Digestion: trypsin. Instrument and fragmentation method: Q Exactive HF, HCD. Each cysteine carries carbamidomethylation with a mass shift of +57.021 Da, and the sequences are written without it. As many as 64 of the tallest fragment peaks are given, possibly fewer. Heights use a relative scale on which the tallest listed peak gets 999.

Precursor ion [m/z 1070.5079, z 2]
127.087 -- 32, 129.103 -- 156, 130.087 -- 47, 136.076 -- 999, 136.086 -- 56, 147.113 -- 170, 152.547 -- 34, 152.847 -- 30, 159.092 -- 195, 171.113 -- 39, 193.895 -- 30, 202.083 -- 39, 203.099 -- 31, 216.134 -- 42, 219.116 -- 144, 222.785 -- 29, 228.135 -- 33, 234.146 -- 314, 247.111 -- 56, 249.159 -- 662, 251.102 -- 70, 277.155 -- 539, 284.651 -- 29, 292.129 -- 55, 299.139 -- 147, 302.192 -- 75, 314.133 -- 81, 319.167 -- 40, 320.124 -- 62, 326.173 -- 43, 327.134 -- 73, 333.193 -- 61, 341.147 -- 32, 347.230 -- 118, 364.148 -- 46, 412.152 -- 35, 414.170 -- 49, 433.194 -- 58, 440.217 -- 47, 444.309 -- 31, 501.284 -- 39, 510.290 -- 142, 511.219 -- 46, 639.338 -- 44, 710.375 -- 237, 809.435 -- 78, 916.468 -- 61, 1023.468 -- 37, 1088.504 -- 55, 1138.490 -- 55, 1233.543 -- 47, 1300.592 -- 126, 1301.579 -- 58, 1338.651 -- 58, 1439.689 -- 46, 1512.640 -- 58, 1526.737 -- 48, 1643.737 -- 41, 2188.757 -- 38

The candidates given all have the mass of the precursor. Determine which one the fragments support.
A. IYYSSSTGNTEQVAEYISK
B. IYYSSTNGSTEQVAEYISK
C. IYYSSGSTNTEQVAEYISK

IYYSSSTGNTEQVAEYISK (A). b and y ions matched: 12 for A, 10 for B and 10 for C.

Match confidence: 99%
Labelled peaks: [(147.113, "y1"), (234.146, "y2"), (347.230, "y3"), (510.290, "y4"), (639.338, "y5"), (710.375, "y6"), (809.435, "y7"), (1338.651, "y12"), (1439.689, "y13"), (1526.737, "y14"), (277.155, "b2"), (440.217, "b3"), (129.103, "y1-H2O"), (130.087, "y1-NH3"), (216.134, "y2-H2O"), (249.159, "a2"), (171.113, "int. VA"), (228.135, "int. QV"), (251.102, "int. YS"), (299.139, "int. YY-CO"), (327.134, "int. YY"), (364.148, "int. AEY"), (136.076, "imm Y")]